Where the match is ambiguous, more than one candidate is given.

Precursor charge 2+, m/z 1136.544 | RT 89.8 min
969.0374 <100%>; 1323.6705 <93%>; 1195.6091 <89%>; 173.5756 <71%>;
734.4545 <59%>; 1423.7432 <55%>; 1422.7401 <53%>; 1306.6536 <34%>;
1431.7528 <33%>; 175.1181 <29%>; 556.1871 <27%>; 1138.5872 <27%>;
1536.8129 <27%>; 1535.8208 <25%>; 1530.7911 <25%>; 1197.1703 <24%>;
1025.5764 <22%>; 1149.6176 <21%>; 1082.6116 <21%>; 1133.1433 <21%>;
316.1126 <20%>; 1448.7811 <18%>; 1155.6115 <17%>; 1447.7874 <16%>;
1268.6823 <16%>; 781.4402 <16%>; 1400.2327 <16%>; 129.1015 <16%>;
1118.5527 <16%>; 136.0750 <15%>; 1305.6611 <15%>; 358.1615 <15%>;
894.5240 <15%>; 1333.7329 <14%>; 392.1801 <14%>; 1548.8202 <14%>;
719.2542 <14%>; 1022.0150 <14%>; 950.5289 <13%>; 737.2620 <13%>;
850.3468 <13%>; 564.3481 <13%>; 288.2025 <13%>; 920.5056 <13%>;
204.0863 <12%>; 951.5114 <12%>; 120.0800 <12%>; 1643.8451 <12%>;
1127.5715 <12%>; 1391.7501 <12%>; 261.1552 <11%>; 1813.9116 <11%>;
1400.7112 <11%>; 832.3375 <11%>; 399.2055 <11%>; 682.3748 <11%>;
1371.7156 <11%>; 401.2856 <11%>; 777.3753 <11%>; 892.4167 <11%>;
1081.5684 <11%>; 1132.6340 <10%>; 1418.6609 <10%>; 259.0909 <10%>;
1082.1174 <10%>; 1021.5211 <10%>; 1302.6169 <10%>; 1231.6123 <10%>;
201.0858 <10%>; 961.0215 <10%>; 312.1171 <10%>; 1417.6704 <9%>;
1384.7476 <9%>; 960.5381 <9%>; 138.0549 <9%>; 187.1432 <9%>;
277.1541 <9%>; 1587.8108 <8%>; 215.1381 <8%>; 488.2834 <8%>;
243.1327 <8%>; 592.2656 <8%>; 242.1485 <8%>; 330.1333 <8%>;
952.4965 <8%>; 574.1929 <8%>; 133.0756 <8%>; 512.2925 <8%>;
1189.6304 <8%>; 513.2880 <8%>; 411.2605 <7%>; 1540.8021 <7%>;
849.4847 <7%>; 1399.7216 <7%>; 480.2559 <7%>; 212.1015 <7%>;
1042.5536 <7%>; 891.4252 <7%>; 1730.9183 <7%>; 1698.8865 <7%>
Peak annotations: 175.1181 y1 | 288.2025 y2 | 401.2856 y3 | 564.3481 y4 | 734.4545 y6 | 849.4847 y7 | 950.5289 y8 | 1081.5684 y9 | 1138.5872 y10 | 1195.6091 y11 | 1323.6705 y12 | 1422.7401 y13 | 1535.8208 y14 | 1698.8865 y15 | 1813.9116 y16 | 259.0909 b2 | 330.1333 b3 | 574.1929 b5 | 737.2620 b6 | 850.3468 b7 | 1305.6611 y12-18 | 1306.6536 y12-17 | 312.1171 b3-18 | 556.1871 b5-18 | 719.2542 b6-18 | 832.3375 b7-18 | 316.1126 int. AED | 392.1801 int. DYL | 136.0750 immonium Y | 1423.7432 y13+i | 1536.8129 y14+i
First choice: EEAEDYLVQGGMTDGLYLLR
ID confidence: confident
Alternatives: none close
Theoretical neutral mass: 2271.0729 Da; Explained intensity: 43%; Backbone bonds with an ion: 17 of 19; Precursor neutral mass: 2271.073 Da; Residues the ladder does not order: G15-L16

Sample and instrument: The sample under study is from Mus musculus. Conditions of this sample: material: lacrimal gland; strain: NOR/LtJ (NOD-derived); health: Sjögren's disease model (dry eye); time: 38 weeks of age; extract: urea lysate, S-Trap tryptic digest. enzyme=trypsin. The mass spectrometer used was Orbitrap Fusion ETD, with HCD as the fragmentation method.